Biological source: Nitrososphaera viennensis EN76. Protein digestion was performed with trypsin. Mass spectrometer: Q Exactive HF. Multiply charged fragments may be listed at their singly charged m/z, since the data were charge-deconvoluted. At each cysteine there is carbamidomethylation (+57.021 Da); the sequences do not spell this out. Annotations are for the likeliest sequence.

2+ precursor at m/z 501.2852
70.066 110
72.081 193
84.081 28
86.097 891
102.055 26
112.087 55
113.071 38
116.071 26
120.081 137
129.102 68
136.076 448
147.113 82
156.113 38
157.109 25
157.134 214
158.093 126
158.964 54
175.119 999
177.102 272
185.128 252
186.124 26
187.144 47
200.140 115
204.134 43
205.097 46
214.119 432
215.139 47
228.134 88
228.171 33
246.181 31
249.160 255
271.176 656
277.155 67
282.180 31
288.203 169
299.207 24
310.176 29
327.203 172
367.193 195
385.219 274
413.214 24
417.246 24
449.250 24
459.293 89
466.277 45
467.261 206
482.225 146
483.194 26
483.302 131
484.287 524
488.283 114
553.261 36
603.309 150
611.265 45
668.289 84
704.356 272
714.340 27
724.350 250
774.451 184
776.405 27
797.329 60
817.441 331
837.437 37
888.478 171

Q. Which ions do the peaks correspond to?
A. 175.119 y1, 86.097 immonium L/I, 817.441 y7, 704.356 y6, 185.128 b2, 157.134 a2, 888.478 y8, 603.309 y5, 158.093 y1-NH3, 488.283 y4, 112.087 immonium R-NH3, 102.055 immonium E, 157.109 y1-H2O, 417.246 y3

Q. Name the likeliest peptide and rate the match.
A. {"IALTDAIER": "98%"}

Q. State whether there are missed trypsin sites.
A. No site was missed.